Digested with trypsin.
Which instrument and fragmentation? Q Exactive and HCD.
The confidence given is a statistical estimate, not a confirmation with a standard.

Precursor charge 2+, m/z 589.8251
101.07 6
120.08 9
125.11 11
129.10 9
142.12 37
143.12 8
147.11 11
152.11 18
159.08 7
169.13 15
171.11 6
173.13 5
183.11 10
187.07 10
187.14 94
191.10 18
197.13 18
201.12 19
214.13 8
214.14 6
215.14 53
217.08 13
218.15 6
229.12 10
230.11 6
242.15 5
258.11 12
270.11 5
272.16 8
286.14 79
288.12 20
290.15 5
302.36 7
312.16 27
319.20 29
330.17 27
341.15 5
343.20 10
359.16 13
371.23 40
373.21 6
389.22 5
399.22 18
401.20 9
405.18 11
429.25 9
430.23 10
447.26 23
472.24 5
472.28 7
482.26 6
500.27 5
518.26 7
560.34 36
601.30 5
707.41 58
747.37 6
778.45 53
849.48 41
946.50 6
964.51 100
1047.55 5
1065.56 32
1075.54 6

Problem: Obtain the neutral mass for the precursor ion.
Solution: 1177.636 Da, obtained as 2 × (m/z − 1.00728).

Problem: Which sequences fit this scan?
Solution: LTDAAFLQTAK (prob. 0.99)

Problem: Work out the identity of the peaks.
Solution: 964.51 [y9], 187.14 [a2], 707.41 [y6], 778.45 [y7], 215.14 [b2], 849.48 [y8], 560.34 [y5], 1065.56 [y10], 319.20 [y3], 330.17 [b3], 312.16 [b3-H2O], 447.26 [y4], 288.12 [internal TDA], 201.12 [y2-NH3], 197.13 [b2-H2O], 217.08 [internal TD], 359.16 [internal TDAA], 258.11 [internal DAA], 147.11 [y1], 405.18 [internal DAAF], 187.07 [internal DA], 430.23 [y4-NH3], 343.20 [internal LQT], 429.25 [y4-H2O], 120.08 [immonium F], 129.10 [y1-H2O], 401.20 [b4], 272.16 [y5-NH3^2], 159.08 [internal DA-CO], 218.15 [y2], 101.07 [immonium Q], 946.50 [y9-H2O], 230.11 [internal QT], 373.21 [a4], 389.22 [internal FLQ], 472.24 [b5], 270.11 [internal TDA-H2O], 601.30 [b6-H2O], 1047.55 [y10-H2O], 290.15 [internal AAF], 242.15 [internal LQ]

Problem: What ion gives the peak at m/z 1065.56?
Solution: mz=1065.56; ion=y10; description=the last 10 residues (TDAAFLQTAK), charge 1+

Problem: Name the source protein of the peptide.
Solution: AsmA family protein (JBJ86_05425, A0AAN5PFR3), residues 202 to 212; number of other genes with the same peptide: 5.

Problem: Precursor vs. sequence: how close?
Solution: Calculation gives m/z 589.8244, hence an error of +1.2 ppm.